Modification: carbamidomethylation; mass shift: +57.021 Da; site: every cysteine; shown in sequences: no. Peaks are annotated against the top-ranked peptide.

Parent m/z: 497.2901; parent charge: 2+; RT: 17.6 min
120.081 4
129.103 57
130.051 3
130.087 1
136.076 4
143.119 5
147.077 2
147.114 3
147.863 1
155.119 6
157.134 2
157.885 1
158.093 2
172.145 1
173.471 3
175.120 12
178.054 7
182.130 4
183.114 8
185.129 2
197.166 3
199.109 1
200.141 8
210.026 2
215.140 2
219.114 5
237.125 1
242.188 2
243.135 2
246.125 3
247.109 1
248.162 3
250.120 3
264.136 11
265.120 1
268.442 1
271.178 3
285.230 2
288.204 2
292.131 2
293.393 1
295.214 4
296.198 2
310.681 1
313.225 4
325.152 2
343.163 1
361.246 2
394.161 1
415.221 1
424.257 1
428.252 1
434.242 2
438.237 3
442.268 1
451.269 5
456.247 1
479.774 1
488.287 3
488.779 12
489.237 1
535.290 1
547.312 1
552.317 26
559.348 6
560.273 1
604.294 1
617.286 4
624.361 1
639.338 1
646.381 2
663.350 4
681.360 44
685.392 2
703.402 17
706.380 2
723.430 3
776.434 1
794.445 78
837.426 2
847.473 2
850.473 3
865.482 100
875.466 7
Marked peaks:
| m/z | ion |
|---|---|
| 136.076 | imm. Y |
| 157.134 | int. AI-CO |
| 158.093 | y(1)-NH3+ |
| 172.145 | a(2)+ |
| 175.120 | y(1)+ |
| 182.130 | b(2)-H2O+ |
| 183.114 | b(2)-NH3+ |
| 185.129 | int. AI |
| 200.141 | b(2)+ |
| 215.140 | int. IE-CO |
| 237.125 | int. TY-CO |
| 243.135 | int. IE |
| 247.109 | int. TY-H2O |
| 265.120 | int. TY |
| 271.178 | y(2)-NH3+ |
| 285.230 | a(3)+ |
| 288.204 | y(2)+ |
| 295.214 | b(3)-H2O+ |
| 296.198 | b(3)-NH3+ |
| 313.225 | b(3)+ |
| 394.161 | int. ETY |
| 415.221 | int. AIET |
| 424.257 | b(4)-H2O+ |
| 434.242 | y(3)-NH3+ |
| 442.268 | b(4)+ |
| 451.269 | y(3)+ |
| 488.287 | p-H2O++ |
| 488.779 | p-NH3++ |
| 535.290 | y(4)-NH3+ |
| 552.317 | y(4)+ |
| 663.350 | y(5)-H2O+ |
| 681.360 | y(5)+ |
| 706.380 | b(6)+ |
| 776.434 | y(6)-H2O+ |
| 794.445 | y(6)+ |
| 847.473 | y(7)-H2O+ |
| 865.482 | y(7)+ |
Sequence: KAIETYIR - confident, 99%
Mods: none | Formula: C45H76N12O13 | Calculated monoisotopic mass: 992.5655 Da | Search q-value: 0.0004 | Taxon: Kuenenia stuttgartiensis

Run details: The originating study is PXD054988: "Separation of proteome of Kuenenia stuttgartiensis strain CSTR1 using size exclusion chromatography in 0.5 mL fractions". Sample from Candidatus Kuenenia stuttgartensis. Sample conditions: run type: fraction series; strain: CSTR1; material: cell extract; extract: size exclusion fraction F4 (0.5 mL); fraction: F4. Peptides were generated by digestion with trypsin. Peptides were fragmented with HCD and the spectra were recorded on Orbitrap Fusion.